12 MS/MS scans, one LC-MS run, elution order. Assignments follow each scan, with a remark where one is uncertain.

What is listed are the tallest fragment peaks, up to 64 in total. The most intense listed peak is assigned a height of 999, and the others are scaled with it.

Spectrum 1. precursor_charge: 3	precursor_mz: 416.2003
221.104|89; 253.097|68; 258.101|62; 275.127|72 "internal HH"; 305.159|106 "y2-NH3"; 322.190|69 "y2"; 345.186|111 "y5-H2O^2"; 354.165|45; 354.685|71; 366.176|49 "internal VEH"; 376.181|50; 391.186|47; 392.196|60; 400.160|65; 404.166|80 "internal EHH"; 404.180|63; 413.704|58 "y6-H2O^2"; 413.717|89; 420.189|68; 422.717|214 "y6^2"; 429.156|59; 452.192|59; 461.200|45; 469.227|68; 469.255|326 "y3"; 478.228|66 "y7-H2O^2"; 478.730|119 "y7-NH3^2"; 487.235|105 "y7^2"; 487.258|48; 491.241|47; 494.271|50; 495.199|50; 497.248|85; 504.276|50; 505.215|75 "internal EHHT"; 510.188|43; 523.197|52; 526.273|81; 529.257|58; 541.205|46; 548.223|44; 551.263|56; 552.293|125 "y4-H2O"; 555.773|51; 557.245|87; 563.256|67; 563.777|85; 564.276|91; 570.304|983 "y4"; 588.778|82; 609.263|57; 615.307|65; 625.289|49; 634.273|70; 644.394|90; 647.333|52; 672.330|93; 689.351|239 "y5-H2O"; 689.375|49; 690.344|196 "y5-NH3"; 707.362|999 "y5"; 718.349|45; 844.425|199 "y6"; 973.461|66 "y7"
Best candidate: C[Propionamide]VEHHTFFR - 0.99

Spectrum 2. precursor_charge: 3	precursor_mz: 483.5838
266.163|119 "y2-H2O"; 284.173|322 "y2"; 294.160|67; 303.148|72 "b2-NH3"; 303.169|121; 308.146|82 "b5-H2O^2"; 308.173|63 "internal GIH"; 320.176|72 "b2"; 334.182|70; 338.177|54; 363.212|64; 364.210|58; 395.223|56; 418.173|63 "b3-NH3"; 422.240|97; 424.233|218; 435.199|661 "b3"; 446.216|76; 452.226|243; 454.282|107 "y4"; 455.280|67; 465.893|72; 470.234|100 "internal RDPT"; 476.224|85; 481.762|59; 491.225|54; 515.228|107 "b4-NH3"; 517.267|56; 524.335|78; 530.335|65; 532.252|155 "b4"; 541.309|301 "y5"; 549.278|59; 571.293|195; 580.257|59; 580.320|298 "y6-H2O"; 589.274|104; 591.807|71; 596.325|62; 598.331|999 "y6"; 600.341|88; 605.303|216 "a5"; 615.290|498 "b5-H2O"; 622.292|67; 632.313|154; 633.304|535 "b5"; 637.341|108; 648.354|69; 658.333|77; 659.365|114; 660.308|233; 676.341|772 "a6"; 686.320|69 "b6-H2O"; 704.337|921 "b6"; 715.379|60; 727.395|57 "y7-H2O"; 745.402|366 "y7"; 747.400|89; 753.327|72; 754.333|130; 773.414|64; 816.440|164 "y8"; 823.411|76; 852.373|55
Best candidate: YRDPTAFGSGIHK - 0.99
Organism: Homo sapiens

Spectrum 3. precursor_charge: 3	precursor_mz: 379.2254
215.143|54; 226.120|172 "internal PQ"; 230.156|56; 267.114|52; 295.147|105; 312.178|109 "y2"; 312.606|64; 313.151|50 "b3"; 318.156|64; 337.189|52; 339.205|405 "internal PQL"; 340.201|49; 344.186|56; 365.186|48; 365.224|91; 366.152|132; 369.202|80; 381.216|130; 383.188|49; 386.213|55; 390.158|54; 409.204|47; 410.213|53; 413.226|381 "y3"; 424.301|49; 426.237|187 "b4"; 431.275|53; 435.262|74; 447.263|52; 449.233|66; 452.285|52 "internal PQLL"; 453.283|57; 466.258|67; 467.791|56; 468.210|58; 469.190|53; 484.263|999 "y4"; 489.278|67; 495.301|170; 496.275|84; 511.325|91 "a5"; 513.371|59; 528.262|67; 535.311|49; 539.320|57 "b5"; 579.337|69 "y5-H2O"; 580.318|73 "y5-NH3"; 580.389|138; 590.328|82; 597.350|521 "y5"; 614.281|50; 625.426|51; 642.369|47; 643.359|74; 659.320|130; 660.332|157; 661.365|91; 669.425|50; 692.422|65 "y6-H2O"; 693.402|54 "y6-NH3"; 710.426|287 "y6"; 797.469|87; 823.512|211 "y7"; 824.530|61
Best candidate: SPQLLLATHR - 0.99
Organism: Homo sapiens

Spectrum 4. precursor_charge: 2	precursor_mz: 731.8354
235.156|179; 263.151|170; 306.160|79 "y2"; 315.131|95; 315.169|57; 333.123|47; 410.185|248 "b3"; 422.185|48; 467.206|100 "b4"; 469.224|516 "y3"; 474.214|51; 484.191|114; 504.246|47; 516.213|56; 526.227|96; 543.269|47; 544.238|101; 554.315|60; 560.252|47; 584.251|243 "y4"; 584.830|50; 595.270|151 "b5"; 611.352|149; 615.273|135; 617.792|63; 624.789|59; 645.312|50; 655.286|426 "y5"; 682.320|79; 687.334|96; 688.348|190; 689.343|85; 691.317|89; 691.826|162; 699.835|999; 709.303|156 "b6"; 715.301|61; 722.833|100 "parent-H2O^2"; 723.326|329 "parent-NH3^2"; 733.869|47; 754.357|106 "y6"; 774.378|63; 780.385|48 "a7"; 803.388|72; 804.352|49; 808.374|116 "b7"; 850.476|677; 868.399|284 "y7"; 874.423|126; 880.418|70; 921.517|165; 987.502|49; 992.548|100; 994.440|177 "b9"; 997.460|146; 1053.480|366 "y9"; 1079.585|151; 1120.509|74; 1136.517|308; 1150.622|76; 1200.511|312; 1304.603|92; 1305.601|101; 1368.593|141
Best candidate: [Formyl]-HIMGQNVADYMR - 0.70

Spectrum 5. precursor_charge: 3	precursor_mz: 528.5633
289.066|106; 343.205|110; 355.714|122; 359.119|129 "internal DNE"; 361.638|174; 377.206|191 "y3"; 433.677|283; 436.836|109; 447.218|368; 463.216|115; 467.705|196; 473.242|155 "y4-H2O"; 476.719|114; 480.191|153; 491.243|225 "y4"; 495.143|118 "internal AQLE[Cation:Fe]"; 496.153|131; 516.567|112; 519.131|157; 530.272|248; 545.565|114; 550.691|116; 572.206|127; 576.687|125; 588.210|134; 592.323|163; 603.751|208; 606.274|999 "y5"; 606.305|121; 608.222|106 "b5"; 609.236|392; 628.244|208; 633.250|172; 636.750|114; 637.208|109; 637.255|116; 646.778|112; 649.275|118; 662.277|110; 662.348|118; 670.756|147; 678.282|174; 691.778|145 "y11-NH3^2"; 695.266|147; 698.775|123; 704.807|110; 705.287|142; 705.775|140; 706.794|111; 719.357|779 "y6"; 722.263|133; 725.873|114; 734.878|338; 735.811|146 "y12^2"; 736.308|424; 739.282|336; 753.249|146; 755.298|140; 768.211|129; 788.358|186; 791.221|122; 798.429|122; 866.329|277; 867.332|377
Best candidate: IAQLEEQLDNETK with an iron(III) ion in place of three protons (+52.911 Da); the site is not settled - 0.90
Organism: Homo sapiens

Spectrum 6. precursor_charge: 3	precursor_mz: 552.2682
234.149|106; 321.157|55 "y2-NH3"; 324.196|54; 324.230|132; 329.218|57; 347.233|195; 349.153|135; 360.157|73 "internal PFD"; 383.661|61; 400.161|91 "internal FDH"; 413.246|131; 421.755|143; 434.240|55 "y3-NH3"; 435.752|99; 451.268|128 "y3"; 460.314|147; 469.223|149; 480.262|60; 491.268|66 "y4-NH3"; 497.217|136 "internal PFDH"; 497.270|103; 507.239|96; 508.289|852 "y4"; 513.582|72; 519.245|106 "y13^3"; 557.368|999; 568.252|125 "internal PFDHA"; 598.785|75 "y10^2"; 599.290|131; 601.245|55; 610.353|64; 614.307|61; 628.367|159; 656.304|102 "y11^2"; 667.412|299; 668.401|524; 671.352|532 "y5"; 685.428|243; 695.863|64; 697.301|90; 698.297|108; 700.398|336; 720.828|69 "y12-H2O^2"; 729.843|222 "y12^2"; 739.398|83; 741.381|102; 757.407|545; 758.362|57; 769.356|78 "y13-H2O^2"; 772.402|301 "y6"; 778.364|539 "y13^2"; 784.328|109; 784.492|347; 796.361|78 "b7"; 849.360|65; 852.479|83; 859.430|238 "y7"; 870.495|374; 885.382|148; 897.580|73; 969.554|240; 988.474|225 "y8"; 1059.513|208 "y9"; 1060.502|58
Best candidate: VPFDHAESTYGLYR - 0.99
Organism: Homo sapiens

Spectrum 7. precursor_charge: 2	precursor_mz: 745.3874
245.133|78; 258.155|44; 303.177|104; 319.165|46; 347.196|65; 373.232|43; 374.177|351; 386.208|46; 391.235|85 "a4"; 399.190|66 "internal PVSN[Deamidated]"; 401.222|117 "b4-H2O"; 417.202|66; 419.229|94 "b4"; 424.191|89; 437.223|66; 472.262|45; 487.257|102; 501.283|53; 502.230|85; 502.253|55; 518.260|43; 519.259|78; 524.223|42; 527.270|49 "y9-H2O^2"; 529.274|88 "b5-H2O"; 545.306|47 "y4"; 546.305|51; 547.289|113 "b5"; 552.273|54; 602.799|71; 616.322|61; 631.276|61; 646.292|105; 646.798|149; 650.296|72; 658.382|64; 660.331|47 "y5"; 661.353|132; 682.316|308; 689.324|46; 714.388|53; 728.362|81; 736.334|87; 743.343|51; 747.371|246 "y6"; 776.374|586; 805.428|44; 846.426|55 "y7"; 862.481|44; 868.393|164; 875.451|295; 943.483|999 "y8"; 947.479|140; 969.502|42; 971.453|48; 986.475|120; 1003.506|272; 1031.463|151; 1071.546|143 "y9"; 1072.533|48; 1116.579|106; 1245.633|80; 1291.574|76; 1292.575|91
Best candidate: FASLQPVSN[Deamidated]QIER - 0.95
Organism: Homo sapiens

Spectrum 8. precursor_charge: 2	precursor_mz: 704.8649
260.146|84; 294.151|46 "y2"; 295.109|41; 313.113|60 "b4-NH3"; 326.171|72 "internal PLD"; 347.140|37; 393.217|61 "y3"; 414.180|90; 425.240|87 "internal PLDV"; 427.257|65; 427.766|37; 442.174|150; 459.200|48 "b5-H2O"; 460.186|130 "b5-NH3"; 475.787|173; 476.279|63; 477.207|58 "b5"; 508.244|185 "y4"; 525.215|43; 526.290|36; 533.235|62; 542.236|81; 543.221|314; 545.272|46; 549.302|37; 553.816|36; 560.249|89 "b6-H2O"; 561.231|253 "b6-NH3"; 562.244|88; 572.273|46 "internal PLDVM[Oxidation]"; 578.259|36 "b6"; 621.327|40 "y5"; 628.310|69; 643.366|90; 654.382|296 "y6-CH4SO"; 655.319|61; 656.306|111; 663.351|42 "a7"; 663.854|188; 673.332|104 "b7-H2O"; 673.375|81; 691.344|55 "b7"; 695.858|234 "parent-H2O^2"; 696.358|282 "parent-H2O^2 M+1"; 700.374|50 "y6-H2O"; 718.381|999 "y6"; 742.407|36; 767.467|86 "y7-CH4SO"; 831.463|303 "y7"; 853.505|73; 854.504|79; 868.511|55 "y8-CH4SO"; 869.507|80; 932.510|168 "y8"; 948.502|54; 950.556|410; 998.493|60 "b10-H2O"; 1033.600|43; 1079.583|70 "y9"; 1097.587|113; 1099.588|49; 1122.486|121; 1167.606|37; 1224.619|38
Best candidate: QGGSFTLPLDVM[Oxidation]K - 0.99
Organism: Homo sapiens

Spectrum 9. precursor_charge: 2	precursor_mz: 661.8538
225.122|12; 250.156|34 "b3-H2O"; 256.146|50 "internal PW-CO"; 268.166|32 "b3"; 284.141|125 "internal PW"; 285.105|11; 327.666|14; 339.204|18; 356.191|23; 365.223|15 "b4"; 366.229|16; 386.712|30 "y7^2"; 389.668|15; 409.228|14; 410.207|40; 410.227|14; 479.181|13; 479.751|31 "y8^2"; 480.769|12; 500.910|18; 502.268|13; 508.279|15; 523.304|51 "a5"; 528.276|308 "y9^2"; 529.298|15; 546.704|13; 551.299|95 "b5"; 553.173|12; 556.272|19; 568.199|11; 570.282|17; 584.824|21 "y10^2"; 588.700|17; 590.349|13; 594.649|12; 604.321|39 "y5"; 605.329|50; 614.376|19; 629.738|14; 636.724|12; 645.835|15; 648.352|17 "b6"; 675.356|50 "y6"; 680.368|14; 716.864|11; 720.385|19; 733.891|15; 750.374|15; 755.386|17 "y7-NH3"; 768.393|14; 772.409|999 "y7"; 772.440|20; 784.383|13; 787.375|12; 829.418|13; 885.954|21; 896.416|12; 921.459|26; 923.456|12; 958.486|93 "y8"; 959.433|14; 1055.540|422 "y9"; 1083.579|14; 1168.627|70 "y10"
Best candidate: GPLPWPAGFQPR - 0.99
Organism: Homo sapiens

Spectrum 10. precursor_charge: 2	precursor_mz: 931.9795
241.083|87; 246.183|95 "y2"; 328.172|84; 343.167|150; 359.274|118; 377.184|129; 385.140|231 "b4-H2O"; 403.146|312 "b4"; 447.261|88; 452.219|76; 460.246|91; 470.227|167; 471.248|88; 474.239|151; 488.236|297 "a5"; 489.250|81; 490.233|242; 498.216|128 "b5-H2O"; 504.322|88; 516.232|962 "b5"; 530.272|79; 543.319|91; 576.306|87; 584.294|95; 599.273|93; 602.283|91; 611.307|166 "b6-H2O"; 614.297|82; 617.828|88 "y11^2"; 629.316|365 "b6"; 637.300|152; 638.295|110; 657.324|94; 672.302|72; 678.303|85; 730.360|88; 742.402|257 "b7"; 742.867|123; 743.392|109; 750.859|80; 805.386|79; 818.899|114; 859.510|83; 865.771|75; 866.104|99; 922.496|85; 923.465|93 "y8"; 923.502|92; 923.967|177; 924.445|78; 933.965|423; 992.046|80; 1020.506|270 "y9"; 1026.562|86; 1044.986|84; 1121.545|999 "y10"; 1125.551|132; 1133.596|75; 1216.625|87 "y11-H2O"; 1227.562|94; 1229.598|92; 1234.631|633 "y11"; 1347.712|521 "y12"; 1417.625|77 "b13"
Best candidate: EASDIILTD[Dehydrated]DNFTSIVK - 0.45 / EASDIILTDDNFT[Dehydrated]SIVK - 0.20 / EASDIILTDDNFTS[Dehydrated]IVK - 0.10 / EASDIILTDD[Dehydrated]NFTSIVK - 0.10

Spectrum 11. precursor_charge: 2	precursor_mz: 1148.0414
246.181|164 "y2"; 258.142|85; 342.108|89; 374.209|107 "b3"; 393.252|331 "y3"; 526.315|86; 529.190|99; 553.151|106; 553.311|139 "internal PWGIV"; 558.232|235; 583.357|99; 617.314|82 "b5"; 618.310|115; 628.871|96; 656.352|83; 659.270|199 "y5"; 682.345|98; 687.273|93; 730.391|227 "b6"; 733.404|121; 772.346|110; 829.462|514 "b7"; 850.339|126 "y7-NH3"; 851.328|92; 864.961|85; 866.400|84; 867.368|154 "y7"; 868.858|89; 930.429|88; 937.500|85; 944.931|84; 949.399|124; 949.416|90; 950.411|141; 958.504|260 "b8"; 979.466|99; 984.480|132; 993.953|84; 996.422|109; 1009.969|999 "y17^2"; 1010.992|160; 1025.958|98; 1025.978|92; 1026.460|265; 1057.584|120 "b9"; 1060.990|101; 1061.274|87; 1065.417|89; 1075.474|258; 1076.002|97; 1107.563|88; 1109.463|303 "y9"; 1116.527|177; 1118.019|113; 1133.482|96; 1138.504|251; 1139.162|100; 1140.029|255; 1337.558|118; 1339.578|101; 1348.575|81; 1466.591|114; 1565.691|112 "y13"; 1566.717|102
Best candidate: LYPWGIVEVENQAHC[Trioxidation]DFVK - 0.90
Organism: Homo sapiens

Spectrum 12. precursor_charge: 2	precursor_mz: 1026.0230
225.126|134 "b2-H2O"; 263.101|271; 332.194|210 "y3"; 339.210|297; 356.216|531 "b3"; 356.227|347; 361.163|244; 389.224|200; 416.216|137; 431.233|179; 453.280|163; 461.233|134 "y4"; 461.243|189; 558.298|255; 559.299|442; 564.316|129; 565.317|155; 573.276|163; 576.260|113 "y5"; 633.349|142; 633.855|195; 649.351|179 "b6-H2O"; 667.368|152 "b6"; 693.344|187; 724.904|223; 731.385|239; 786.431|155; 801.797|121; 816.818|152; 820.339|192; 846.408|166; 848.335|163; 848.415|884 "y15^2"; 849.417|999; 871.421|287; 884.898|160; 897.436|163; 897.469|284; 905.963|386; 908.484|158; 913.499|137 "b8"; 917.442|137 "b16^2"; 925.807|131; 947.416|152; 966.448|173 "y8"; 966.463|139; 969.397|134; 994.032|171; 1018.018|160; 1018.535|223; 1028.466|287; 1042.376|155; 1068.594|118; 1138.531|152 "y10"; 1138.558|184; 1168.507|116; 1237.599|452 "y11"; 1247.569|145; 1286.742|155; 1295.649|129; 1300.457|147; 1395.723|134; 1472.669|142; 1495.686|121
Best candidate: [Formyl]-ITLPVDFVTADKFDENAK - 0.85
Organism: Homo sapiens

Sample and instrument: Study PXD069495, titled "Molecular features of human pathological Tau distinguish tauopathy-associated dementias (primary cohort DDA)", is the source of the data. In terms of species, the sample is from Homo sapiens. Sample details: material: cerebral cortex; clinical group: chronic traumatic encephalopathy; extract: sarkosyl-insoluble fraction. Cleaved with trypsin. Instrument used: timsTOF Pro.